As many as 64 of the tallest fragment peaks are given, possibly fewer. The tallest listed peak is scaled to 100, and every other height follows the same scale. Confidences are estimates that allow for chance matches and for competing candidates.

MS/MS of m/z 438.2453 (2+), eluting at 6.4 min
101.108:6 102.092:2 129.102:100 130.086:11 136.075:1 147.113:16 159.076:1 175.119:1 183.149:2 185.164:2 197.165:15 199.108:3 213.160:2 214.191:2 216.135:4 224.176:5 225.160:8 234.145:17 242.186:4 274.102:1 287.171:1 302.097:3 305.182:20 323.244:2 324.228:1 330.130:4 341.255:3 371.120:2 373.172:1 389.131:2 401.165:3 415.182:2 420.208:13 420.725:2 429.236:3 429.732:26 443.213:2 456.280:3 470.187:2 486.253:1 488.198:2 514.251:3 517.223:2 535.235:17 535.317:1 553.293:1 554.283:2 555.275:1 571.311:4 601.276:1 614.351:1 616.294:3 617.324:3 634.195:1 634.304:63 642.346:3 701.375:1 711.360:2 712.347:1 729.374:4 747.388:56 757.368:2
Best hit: KLVDDASK [99%]
PTMs: none | Chemical formula: C37H66N10O14 | Theoretical neutral mass: 874.4760 Da | Explained intensity: 89% | Bond coverage: 7 of 7 | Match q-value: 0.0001 | Neutral mass: 874.476 Da | Residues the ladder does not order: none
Interpreted peaks:
101.108 6 a1
102.092 2 unassigned
129.102 100 y1-H2O
130.086 11 y1-NH3
136.075 1 unassigned
147.113 16 y1
159.076 1 int(AS)
175.119 1 unassigned
183.149 2 unassigned
185.164 2 int(LV-CO)
197.165 15 unassigned
199.108 3 unassigned
213.160 2 int(LV)
214.191 2 a2
216.135 4 y2-H2O
224.176 5 b2-H2O
225.160 8 b2-NH3
234.145 17 y2
242.186 4 b2
274.102 1 int(DAS)
287.171 1 y3-H2O
302.097 3 int(DDA)
305.182 20 y3
323.244 2 b3-H2O
324.228 1 b3-NH3
330.130 4 int(VDD)
341.255 3 b3
371.120 2 unassigned
373.172 1 unassigned
389.131 2 int(DDAS)
401.165 3 int(VDDA)
415.182 2 unassigned
420.208 13 y4
420.725 2 unassigned
429.236 3 precursor-H2O²⁺
429.732 26 precursor-NH3²⁺
443.213 2 int(LVDD)
456.280 3 b4
470.187 2 unassigned
486.253 1 unassigned
488.198 2 unassigned
514.251 3 unassigned
517.223 2 y5-H2O
535.235 17 y5
535.317 1 unassigned
553.293 1 b5-H2O
554.283 2 b5-NH3
555.275 1 unassigned
571.311 4 b5
601.276 1 unassigned
614.351 1 a6
616.294 3 y6-H2O
617.324 3 unassigned
634.195 1 unassigned
634.304 63 y6
642.346 3 b6
701.375 1 unassigned
711.360 2 b7-H2O
712.347 1 b7-NH3
729.374 4 b7
747.388 56 y7
757.368 2 unassigned

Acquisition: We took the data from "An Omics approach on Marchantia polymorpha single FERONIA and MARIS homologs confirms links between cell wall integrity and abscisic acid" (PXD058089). Sample organism: Marchantia polymorpha. Conditions of this sample: run type: fraction series; material: thallus with rhizoids; pooled conditions: Tak-1, Tak-2, Mpfer-1, Mpmri-1; extract: strong cation exchange fractionation; fraction: SCX fraction 7. Digestion protease: trypsin. Recorded with HCD fragmentation (instrument: Q Exactive Plus).